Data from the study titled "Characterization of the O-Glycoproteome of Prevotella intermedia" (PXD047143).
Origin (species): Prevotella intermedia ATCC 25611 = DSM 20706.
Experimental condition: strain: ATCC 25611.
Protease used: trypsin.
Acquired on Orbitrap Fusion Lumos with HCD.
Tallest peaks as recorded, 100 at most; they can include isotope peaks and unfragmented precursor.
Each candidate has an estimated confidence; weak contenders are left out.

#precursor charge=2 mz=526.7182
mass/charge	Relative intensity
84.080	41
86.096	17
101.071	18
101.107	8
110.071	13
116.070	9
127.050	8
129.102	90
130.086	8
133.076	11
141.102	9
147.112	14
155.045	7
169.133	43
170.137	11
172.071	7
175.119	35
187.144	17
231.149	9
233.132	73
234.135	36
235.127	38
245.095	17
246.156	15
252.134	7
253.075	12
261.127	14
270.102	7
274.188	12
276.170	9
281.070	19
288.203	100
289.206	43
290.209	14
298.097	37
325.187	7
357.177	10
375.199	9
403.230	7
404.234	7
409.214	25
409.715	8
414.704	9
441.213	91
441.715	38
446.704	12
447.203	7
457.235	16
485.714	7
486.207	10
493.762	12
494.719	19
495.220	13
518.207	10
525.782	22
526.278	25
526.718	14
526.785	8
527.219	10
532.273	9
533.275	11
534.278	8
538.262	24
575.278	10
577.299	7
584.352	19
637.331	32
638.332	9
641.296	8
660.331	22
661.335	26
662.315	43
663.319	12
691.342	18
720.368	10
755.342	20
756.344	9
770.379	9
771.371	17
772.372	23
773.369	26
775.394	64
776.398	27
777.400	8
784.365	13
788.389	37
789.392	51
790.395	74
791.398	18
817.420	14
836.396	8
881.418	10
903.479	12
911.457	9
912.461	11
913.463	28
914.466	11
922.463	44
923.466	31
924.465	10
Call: C[+57.0215]HNFGM[+15.9949]E[+14.0157]K
ID confidence: 40%
What each peak is:
imm. K-NH3: 84.080
imm. K: 101.107
imm. H: 110.071
y1-H2O: 129.102
y1-NH3: 130.086
y1: 147.112
a2: 270.102
b2: 298.097
y7-CH4SO++: 414.704
y7++: 446.704
y7++ M+1: 447.203
parent-CH4SO++: 494.719
parent-CH4SO++ M+1: 495.220
parent-NH3++: 518.207
parent++: 526.718
parent++ M+1: 527.219
y5-CH4SO: 577.299
y5: 641.296
y6-CH4SO: 691.342
y6: 755.342
y6 M+1: 756.344